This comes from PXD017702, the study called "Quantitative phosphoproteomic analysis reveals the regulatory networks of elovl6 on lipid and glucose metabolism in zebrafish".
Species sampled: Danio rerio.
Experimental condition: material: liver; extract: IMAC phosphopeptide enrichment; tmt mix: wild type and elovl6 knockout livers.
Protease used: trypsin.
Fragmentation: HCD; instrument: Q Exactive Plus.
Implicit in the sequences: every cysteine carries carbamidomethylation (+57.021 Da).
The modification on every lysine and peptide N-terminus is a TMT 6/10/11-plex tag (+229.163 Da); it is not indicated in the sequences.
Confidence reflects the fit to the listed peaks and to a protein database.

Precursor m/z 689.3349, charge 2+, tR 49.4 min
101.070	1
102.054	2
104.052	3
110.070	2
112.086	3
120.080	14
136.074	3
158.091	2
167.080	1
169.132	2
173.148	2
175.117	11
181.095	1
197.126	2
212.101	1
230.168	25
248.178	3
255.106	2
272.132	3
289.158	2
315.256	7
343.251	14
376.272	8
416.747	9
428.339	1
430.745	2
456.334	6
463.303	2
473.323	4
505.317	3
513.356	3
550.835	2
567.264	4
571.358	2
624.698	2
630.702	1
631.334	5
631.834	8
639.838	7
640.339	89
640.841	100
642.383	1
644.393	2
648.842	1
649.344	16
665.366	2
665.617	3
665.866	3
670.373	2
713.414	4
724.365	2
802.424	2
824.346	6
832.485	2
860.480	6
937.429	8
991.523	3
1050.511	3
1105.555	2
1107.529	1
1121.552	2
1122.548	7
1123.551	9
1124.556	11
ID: LLGMS[Phospho]FMNR [99%]
Mods: phosphorylation on S5; Formula: C54[13C]4H98N14[15N]O17PS2; Backbone bonds with an ion: 7 of 8; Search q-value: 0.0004; Protein's organism: Danio rerio; Order taken from the database: F6-M7
Fragment annotation: 175.117: y1, 289.158: y2, 567.264: y4, 343.251: b1, 456.334: b2, 513.356: b3, 644.393: b4, 158.091: y1-NH3, 272.132: y2-NH3, 824.346: y7-H3PO4, 937.429: y8-H3PO4, 713.414: b5-H3PO4, 860.480: b6-H3PO4, 991.523: b7-H3PO4, 1105.555: b8-H3PO4, 315.256: a1, 428.339: a2, 640.339: p-H3PO4^2+, 104.052: Imm-M, 112.086: Imm-R-NH3, 120.080: Imm-F, 230.168: cleaved tag, 640.841: p-H3PO4^2+ isotope